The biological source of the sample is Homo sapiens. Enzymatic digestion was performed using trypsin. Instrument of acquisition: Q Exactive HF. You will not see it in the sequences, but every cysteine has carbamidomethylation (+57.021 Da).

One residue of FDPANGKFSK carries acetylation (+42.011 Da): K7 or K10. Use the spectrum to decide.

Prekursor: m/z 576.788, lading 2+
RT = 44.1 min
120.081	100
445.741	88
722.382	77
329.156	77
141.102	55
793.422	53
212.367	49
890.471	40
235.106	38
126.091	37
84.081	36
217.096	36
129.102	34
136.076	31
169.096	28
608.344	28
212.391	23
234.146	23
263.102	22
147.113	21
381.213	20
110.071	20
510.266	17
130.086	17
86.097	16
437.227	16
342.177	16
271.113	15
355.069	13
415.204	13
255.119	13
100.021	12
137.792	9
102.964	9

K7 carries the modification: FDPANGK(+42.01)FSK. y1 at 147.113, y2 at 234.146 and y3 at 381.213 can be explained by K7 but not by K10.

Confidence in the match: 99%
Assignments: 84.08 immonium K-NH3, 120.08 immonium F, 126.09 immonium K(ac)-NH3, 129.10 y1-H2O, 130.09 y1-NH3, 141.10 internal PA-CO, 147.11 y1, 169.10 internal PA, 234.15 y2, 235.11 a2, 263.10 b2, 342.18 internal NGK(+42.01), 381.21 y3, 437.23 y8-NH3 2+, 445.74 y8 2+, 510.27 internal PANGK(+42.01), 608.34 y5, 722.38 y6, 793.42 y7, 890.47 y8